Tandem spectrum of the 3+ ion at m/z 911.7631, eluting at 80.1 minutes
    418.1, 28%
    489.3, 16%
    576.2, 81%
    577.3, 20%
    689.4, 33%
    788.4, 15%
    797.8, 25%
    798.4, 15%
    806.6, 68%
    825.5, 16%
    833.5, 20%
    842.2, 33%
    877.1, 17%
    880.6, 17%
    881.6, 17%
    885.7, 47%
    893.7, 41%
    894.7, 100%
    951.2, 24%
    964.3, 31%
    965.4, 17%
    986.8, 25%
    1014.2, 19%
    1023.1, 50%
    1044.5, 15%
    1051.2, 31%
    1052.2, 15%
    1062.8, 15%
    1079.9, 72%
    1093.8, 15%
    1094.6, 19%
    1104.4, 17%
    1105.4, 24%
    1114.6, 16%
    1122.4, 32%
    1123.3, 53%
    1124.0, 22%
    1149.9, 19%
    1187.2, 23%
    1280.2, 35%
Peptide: DSEQSSQAMSAPEELVQQVLSAGWR
Conf.: 99%
Mods: none
Chemical formula: C114H181N33O43S
Calculated monoisotopic mass: 2732.2712 Da
Mass error: -1.4 ppm
Bonds covered: 14 of 24
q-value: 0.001
Measured neutral mass: 2732.267 Da
Residues the ladder does not order: D1-S5, S6-Q7, P12-V16
Explained peaks:
  418.1 y3
  489.3 y4
  576.2 y5
  577.3 y5 iso1
  689.4 y6
  788.4 y7
  806.6 y14^2
  842.2 y15^2
  885.7 y16^2
  951.2 y17^2
  964.3 b9
  965.4 b9 iso1
  986.8 y18^2
  1023.1 b19^2
  1044.5 y9
  1051.2 b10
  1052.2 b10 iso1
  1079.9 b20^2
  1093.8 y20^2
  1104.4 b11-H2O
  1105.4 b11-NH3
  1122.4 b11
  1123.3 b21^2
  1187.2 b23^2
  1280.2 b24^2

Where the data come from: The peptides come from proteins digested with trypsin. Fragmentation by CID; spectra measured on LTQ Orbitrap Velos. MS2 resolution: low (0.5 m/z tolerance).